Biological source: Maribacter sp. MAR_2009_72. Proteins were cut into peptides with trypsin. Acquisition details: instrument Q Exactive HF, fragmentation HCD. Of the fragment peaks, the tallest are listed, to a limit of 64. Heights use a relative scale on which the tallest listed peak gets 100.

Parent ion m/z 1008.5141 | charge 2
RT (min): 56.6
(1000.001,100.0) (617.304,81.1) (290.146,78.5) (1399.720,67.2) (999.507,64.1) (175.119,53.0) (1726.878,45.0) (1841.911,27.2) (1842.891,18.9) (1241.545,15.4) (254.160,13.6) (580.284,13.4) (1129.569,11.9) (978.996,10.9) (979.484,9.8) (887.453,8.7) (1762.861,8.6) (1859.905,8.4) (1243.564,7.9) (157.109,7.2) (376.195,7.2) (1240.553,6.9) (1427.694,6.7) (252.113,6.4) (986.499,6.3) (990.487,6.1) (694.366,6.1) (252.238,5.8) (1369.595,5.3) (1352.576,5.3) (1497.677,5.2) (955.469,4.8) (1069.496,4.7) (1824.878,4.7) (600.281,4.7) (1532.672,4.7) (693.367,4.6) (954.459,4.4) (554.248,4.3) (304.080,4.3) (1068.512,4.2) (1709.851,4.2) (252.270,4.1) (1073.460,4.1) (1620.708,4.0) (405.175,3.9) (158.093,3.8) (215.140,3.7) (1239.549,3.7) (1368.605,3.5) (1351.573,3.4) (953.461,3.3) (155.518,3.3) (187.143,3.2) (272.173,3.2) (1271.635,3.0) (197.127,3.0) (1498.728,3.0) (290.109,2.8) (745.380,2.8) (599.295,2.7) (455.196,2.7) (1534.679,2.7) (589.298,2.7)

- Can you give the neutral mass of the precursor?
  The calculation (m/z − 1.00728) × 2 returns 2015.014 Da.

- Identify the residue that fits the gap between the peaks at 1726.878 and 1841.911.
  For a gap of 115.033, the match is aspartate (D), with residue mass 115.027.

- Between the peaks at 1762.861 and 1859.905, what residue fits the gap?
  Observed 97.044, residue mass 97.053, matched to proline (P).

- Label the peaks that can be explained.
  y1: 175.119
y2: 290.146
y3: 405.175
y5: 589.298
y7: 745.380
y9: 887.453
y14: 1399.720
y17: 1762.861
y18: 1859.905
b2: 254.160
b5: 617.304
b10: 1129.569
b12: 1271.635
b17: 1726.878
b18: 1841.911
y1-H2O: 157.109
y1-NH3: 158.093
y18-NH3: 1842.891
b5-H2O: 599.295
b5-NH3: 600.281
b17-NH3: 1709.851
b18-NH3: 1824.878
precursor-H2O++: 999.507
precursor-NH3++: 1000.001

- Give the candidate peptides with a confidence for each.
  RPFTDGLNVEAAGVALDDR
Conf.: 99%
Other possibilities: none

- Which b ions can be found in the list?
  b2, b5, b10, b12, b17 and b18.

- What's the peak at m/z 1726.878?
  m/z 1726.878 is b17: the first 17 residues (RPFTDGLNVEAAGVALD), charge 1+.

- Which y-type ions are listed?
  y1, y2, y3, y5, y7, y9, y14, y17 and y18.

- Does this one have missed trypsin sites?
  None present.